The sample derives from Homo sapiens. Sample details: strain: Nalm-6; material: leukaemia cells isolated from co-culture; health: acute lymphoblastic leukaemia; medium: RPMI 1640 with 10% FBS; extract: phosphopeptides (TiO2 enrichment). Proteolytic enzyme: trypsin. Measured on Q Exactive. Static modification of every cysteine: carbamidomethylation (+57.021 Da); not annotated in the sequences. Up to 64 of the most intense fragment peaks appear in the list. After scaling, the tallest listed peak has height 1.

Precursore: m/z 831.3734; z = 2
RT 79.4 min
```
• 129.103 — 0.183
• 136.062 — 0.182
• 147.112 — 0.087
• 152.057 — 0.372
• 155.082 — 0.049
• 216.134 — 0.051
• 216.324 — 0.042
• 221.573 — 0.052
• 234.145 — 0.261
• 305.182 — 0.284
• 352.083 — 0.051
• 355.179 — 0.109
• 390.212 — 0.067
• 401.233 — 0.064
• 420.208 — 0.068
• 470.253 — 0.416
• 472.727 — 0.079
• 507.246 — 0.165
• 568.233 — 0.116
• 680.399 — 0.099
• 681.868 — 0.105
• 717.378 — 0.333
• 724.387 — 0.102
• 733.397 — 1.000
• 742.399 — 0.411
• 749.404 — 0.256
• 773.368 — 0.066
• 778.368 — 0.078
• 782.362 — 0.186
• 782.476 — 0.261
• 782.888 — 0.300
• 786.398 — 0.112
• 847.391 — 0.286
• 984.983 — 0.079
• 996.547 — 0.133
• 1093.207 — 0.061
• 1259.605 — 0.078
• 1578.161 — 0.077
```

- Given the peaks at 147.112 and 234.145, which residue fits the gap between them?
  Gap 87.033: serine (S), residue mass 87.032.

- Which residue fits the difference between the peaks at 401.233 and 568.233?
  The residue matching the gap of 167.000 is serine (S) with phosphorylation, residue mass 166.998.

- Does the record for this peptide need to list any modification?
  Yes, it bears phosphorylation on S4 and phosphorylation on S7.

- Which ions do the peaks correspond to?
  y1 147.112
y2 234.145
y3 305.182
y4 420.208
y5 507.246
y7 717.378
b3 401.233
b4 568.233
b6 778.368
y1-H2O 129.103
y2-H2O 216.134
y8-H3PO4 786.398
b4-H3PO4 470.253
b7-H3PO4 847.391
b8-H3PO4 2+ 472.727

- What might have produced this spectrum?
  MLRS(+79.97)PIS(+79.97)PLSDASK
Match confidence: 99%

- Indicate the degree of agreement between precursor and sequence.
  Against the calculated m/z of 831.3721, the error is +1.5 ppm.

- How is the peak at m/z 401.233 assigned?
  m/z 401.233 corresponds to b3, i.e. the first 3 residues (MLR), charge 1+.

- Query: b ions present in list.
  b3, b4 and b6.